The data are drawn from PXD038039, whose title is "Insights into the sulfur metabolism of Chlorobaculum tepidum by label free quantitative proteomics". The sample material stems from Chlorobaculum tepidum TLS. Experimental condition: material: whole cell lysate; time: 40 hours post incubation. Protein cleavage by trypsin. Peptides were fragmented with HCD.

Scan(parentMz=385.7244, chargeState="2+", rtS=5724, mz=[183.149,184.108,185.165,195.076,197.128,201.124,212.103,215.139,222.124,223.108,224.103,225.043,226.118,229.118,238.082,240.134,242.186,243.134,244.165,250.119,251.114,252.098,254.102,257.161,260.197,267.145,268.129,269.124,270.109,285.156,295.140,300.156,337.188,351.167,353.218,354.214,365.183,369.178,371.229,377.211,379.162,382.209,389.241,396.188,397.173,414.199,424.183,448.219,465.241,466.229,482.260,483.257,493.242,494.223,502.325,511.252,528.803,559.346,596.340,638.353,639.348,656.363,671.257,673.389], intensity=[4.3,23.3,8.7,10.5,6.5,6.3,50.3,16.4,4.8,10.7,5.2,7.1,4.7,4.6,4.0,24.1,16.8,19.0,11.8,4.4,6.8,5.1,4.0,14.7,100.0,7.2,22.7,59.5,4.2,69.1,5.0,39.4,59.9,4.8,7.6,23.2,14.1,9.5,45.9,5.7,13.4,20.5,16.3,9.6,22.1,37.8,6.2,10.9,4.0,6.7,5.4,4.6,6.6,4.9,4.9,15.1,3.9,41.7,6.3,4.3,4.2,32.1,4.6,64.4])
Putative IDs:
1. PNGLELK (0.98)
PTMs: none
Chemical formula: C34H59N9O11
Mass error: +1.1 ppm
Explained intensity: 68%
Backbone bonds with an ion: 5 of 6
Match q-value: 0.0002
Organism: Chlorobaculum tepidum
Precursor neutral mass: 769.434 Da
Specificity: one end was not made by the enzyme
Order taken from the database: L6-K7
Ion assignments: 260.20 y2 +LK | 389.24 y3 +E | 502.33 y4 +L | 559.35 y5 +G | 673.39 y6 +N | 212.10 b2 +PN | 269.12 b3 +G | 382.21 b4 +L | 511.25 b5 +E | 242.19 y2-H2O | 371.23 y3-H2O | 656.36 y6-NH3 | 195.08 b2-NH3 | 251.11 b3-H2O | 252.10 b3-NH3 | 365.18 b4-NH3 | 493.24 b5-H2O | 494.22 b5-NH3 | 184.11 a2 | 354.21 a4 | 483.26 a5 | 377.21 p-NH3 2+ | 215.14 internal LE-CO | 243.13 internal LE | 285.16 internal NGL | 300.16 internal GLE | 414.20 internal NGLE